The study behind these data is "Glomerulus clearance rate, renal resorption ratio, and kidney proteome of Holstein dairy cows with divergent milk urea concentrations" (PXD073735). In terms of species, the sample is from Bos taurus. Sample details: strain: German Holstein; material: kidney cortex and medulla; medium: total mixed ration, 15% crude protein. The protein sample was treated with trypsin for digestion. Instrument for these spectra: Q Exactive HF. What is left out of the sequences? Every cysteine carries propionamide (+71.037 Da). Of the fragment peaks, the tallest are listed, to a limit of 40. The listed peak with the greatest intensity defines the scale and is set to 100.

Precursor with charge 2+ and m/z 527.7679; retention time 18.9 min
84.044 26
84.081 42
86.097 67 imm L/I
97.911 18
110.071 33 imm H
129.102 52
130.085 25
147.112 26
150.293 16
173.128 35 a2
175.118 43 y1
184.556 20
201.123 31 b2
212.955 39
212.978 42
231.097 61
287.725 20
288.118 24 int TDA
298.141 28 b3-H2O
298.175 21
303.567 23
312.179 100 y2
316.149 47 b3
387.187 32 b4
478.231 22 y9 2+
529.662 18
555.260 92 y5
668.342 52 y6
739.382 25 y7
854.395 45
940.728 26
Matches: {"VTDAIGADHR": "high"}
Mass error: +0.9 ppm; Intensity explained: 55%; Residues whose order the peaks leave open: G6-D8